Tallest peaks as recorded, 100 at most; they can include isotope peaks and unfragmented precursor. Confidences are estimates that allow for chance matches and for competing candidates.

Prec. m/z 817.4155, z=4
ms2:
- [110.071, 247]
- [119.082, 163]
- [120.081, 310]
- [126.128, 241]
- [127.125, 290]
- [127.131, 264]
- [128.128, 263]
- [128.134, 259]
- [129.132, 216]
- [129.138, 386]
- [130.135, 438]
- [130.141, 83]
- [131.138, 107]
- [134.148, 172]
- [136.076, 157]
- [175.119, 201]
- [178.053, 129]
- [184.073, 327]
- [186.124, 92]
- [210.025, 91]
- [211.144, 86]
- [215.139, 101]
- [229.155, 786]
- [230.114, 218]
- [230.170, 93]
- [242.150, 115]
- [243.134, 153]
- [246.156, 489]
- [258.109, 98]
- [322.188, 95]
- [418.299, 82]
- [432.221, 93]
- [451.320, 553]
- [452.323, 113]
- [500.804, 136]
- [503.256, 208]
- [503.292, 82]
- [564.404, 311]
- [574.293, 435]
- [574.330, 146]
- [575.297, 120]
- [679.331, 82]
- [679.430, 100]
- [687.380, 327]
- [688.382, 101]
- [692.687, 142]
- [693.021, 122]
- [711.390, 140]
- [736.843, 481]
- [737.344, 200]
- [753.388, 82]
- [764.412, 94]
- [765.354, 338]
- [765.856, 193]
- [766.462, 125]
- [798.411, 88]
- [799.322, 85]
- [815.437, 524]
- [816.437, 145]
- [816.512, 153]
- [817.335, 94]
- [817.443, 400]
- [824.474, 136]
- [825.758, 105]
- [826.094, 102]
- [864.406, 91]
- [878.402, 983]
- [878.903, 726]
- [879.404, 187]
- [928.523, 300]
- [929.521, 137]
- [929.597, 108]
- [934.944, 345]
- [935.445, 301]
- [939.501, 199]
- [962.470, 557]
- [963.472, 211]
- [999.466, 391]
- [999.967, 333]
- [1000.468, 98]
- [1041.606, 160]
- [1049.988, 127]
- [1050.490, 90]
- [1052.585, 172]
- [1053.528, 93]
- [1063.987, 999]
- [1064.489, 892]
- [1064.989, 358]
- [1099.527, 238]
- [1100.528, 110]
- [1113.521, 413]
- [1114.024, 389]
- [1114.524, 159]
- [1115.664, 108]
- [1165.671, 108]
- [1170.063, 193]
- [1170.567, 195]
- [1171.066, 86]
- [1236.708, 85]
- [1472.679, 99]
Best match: (+304.21)-SFC(+57.02)ERFPEDGPELEEVLIQLAAADAR
Certainty: very high, 99%
PTMs: a TMTpro tag on the N-terminus and carbamidomethylation on C3 | Calculated mass: 3265.6250 Da | Error: +2.4 ppm | Bonds covered: 16 of 25 | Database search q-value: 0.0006 | Species: Mus musculus | Observed mass: 3265.633 Da
Explained peaks:
ion	m/z
y1	175.119
y2	246.156
y4	432.221
y5	503.256
y6	574.293
y7	687.380
y8	815.437
y9	928.523
y10	1041.606
b8²⁺	679.331
b9	1472.679
b9²⁺	736.843
b10²⁺	765.354
b12²⁺	878.402
b13²⁺	934.944
b14²⁺	999.466
b15²⁺	1063.987
b16²⁺	1113.521
b17²⁺	1170.063
y8-NH3	798.411
int. EL-CO	215.139
int. IQ	242.150
int. EL	243.134
int. AAD	258.109
imm F	120.081
tag reporter	126.128
tag reporter	127.125
tag reporter	127.131
tag reporter	128.128
tag reporter	128.134
tag reporter	129.132
tag reporter	129.138
tag reporter	130.135
tag reporter	130.141
tag reporter	131.138
tag reporter	134.148
y6 isotope	575.297
y7 isotope	688.382
b9²⁺ isotope	737.344
b10²⁺ isotope	765.856
y8 isotope	816.437
b12²⁺ isotope	878.903
b12²⁺ 2nd isotope	879.404
y9 isotope	929.521
b13²⁺ isotope	935.445
b14²⁺ isotope	999.967
b14²⁺ 2nd isotope	1000.468
b15²⁺ isotope	1064.489
b15²⁺ 2nd isotope	1064.989
b16²⁺ isotope	1114.024
b16²⁺ 2nd isotope	1114.524
b17²⁺ isotope	1170.567
b17²⁺ 2nd isotope	1171.066

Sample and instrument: Species in the dataset: Acyrthosiphon pisum and Mus musculus. The sample: material: tissue membrane protein fraction (pooled TMT mix of six tissues); tmt channels: kidney, heart, brain, liver, brown adipose tissue, white adipose tissue (2 replicates each), tissue mixture; extract: SDC-ACE enriched de-palmitoylated peptides; method: TMTpro labelling, high pH RP fractionation, Orbitrap Exploris 480, HCD; fraction: high pH fraction 04. Proteins were subjected to digestion with trypsin. Frag. method: HCD.